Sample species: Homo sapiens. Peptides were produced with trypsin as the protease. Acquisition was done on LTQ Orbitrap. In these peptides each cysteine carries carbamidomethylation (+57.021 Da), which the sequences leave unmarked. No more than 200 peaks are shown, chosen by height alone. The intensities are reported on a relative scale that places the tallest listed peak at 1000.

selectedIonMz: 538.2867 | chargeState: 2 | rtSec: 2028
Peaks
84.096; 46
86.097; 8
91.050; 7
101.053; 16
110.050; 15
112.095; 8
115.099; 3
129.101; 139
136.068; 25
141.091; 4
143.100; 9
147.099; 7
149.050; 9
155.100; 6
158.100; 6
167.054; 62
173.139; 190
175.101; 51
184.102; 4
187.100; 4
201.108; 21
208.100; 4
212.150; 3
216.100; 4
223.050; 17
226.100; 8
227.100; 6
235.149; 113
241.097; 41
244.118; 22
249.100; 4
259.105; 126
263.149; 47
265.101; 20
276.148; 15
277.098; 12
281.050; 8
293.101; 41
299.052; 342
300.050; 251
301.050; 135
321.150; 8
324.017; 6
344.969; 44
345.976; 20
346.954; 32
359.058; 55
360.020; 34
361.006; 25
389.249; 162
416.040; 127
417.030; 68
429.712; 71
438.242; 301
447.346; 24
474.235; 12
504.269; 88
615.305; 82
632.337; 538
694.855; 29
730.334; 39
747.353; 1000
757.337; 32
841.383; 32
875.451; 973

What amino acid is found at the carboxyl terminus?
Arginine, R.

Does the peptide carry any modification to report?
No, nothing to report.

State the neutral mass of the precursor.
By the relation M = (m/z − 1.00728) × 2, M is 1074.559 Da.

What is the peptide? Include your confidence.
TVKDQDITR
How sure: almost certain, 99%

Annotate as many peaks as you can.
ion	m/z
y6	747.353
y7	875.451
y5	632.337
y3	389.249
y4	504.269
y5-NH3	615.305
y7-NH3++	429.712
y6-NH3	730.334
L/I immonium	86.097

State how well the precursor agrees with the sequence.
The calculated m/z is 538.2907, so the error is -7.5 ppm.

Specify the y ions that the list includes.
y3, y4, y5, y6 and y7.

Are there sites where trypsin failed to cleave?
missed=1; after K3.

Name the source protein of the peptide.
Desmoplakin (DSP, P15924), residues 1550 to 1558.